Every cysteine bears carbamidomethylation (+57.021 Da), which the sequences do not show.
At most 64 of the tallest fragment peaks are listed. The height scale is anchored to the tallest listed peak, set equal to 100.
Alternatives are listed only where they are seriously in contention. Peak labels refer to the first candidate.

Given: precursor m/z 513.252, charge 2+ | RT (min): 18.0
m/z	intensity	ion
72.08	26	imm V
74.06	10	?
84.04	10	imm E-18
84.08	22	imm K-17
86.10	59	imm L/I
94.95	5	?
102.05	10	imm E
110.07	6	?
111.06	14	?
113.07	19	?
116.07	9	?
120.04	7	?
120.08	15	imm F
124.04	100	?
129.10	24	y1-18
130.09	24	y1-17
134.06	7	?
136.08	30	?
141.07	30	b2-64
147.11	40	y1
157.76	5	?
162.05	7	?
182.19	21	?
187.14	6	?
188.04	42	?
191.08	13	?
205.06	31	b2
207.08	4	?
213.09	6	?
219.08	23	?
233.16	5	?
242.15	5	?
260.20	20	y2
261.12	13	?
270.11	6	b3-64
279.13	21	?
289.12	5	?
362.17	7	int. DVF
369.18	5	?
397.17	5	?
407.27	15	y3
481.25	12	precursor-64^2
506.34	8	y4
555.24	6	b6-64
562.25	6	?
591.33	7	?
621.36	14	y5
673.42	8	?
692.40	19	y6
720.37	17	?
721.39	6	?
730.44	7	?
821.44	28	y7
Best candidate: GM[Oxidation]EADVFIK - 0.99
Mods: oxidation on M2 | Molecular formula: C45H72N10O15S | Share of listed intensity explained: 49% | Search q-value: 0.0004 | Measured neutral mass: 1024.489 Da

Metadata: Sample conditions: organism: Arabidopsis thaliana; strain: Columbia; material: native 2D gel piece of submerged culture medium; genotype: wild type; medium: B5 liquid medium with 1% sucrose; extract: in-gel Lys-C/trypsin digest. Proteolysis: trypsin. Mass spectrometer Q Exactive, fragmentation HCD.